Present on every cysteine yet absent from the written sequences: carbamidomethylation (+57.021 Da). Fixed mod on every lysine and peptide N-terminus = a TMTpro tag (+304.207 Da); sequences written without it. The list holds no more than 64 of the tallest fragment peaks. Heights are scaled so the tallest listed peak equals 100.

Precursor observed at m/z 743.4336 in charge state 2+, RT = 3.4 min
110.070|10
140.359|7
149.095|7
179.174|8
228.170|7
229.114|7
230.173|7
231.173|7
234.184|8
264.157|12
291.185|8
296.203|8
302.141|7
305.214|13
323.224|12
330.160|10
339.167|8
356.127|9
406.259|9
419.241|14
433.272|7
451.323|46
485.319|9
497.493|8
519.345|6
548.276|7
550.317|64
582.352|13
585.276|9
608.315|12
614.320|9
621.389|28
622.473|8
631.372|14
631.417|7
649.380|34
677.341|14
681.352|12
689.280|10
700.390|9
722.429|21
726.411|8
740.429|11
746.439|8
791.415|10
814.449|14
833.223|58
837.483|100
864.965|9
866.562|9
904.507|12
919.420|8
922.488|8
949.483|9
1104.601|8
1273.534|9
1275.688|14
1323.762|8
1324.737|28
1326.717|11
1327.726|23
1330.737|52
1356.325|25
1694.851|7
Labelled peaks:
837.483	y5
550.317	b3
451.323	y1
649.380	b4
621.389	a4
722.429	y4-H2O
419.241	y5++
631.372	b4-H2O
305.214	cleaved tag
582.352	y2
904.507	b7
740.429	y4
406.259	b1
746.439	b5
Peptide candidates:
* TGSVPTGMK, 0.98
Modifications: only the fixed ones; Calculated monoisotopic mass: 1484.8518 Da; Precursor mass error: +0.6 ppm; Explained intensity: 40%; Backbone bonds with an ion: 6 of 8; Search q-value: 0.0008; Order not shown by the fragments: G2-S3, T6-G7

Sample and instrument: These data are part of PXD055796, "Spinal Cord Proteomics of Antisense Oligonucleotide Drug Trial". The sample under study is from Homo sapiens. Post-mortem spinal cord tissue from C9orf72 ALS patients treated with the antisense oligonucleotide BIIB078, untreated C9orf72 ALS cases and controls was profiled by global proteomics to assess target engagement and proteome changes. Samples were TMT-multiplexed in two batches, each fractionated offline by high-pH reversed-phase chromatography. Digestion protease: trypsin. Acquisition details: instrument Orbitrap Astral, fragmentation HCD.